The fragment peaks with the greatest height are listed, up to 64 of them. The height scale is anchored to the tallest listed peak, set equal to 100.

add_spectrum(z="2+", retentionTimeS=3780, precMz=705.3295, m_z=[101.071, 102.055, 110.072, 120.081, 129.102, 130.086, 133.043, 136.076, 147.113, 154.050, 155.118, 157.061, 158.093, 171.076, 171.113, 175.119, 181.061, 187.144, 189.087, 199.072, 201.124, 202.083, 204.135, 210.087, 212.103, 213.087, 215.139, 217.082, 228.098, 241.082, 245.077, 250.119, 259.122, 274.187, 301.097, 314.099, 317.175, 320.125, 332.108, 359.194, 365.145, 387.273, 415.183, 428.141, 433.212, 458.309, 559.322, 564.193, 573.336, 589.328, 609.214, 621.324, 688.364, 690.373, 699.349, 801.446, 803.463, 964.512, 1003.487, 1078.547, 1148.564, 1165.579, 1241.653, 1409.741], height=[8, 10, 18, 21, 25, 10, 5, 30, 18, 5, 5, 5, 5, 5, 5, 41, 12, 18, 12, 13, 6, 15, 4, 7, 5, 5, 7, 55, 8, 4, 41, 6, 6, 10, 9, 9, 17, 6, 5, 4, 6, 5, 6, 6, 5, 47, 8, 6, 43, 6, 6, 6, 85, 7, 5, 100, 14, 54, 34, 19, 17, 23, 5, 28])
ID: DESNYLDDALVR (very strong, 99%)
Elemental formula: C59H92N16O24; Calculated monoisotopic mass: 1408.6470 Da; Error: -1.8 ppm; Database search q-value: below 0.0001; Residues the ladder does not order: D1-E2
Explained peaks:
102.055: Imm-E
136.076: Imm-Y
158.093: y1-NH3
175.119: y1
202.083: int SN
217.082: a2
245.077: b2
274.187: y2
314.099: b3-H2O
332.108: b3
365.145: int SNY
387.273: y3
415.183: int LDDA
428.141: b4-H2O
458.309: y4
573.336: y5
609.214: b5
688.364: y6
801.446: y7
964.512: y8
1078.547: y9
1148.564: y10-NH3
1165.579: y10

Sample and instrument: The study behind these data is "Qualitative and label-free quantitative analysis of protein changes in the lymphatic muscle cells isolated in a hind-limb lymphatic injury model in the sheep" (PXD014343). The sample is from Ovis aries. Sample details: material: primary lymphatic muscle cells (cultured); medium: DMEM high glucose with 10% fetal bovine serum; pooling: cells pooled from three sheep by leg of origin. The proteins were cleaved with trypsin. The instrument was Q Exactive.